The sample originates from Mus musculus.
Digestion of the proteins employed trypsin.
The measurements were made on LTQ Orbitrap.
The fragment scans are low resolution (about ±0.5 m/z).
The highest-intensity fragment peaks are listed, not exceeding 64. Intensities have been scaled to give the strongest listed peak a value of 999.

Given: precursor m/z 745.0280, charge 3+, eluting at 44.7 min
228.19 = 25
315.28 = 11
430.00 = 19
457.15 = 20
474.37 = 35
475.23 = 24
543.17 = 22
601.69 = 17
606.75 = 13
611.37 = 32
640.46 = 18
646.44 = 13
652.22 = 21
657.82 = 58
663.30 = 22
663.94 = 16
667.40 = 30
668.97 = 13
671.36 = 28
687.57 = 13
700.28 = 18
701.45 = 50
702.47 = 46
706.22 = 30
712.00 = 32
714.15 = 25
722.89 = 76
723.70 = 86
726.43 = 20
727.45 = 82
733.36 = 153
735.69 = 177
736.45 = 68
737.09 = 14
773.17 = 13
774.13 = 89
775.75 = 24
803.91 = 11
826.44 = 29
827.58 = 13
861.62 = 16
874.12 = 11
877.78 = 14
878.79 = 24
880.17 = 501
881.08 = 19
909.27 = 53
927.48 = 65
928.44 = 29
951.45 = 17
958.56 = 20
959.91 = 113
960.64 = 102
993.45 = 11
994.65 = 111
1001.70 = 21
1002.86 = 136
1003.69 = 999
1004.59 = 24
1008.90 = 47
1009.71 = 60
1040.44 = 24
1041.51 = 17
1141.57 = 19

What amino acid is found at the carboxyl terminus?
Residue: arginine (R).

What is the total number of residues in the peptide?
Length: 21 residues.

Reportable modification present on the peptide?
Yes. Modification(s): carbamidomethylation on C4 and a heavy SILAC label on R21.

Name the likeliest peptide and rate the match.
#1 VQSC(+57.02)PDPAVYGVVQSGDHVGR(+6.02) (confidence 0.99)

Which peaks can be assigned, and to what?
228.19,b2
474.37,y4
733.36,y7
774.13,y15++
880.17,y17++
959.91,y18++
960.64,y9
994.65,y19-H2O++
1003.69,y19++

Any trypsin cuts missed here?
The peptide contains none.

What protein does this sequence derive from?
(E3-independent) E2 ubiquitin-conjugating enzyme UBE2O (Ube2o, Q6ZPJ3), residues 590 to 610.